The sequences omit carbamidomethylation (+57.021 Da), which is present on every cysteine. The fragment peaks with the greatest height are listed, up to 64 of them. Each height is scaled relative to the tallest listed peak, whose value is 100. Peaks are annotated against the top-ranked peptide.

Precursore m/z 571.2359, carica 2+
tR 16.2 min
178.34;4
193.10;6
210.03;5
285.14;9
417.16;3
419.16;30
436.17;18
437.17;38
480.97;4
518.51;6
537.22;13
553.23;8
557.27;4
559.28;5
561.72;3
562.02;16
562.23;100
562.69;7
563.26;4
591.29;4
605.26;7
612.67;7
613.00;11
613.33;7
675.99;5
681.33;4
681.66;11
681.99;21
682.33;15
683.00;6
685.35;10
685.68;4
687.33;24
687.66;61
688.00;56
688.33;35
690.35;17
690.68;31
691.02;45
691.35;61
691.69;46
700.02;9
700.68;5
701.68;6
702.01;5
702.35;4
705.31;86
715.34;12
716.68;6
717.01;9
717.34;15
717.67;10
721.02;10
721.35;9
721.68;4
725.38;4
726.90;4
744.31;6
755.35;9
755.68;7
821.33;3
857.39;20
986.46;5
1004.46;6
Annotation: 436.17 y5+, 537.22 y6+ +T, 705.31 y8+ +PA, 437.17 b4+, 605.26 b6+ +PA, 821.33 b8+ +TD, 419.16 b4-H2O+, 562.23 prec-H2O++
Ranking: {"YDSAPATDGSGT": "70%"}

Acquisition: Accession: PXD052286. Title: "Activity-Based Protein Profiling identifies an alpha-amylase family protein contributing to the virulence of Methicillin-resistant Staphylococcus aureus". The sample analysed here came from Staphylococcus aureus. Sample details: strain: USA300 JE2; material: cells; medium: tryptic soy agar with 100 mM MgCl2; time: 24 h growth; extract: streptavidin enrichment of probe-labelled proteins. Proteolytic enzyme: trypsin. Run on LTQ Orbitrap, fragmented with CID.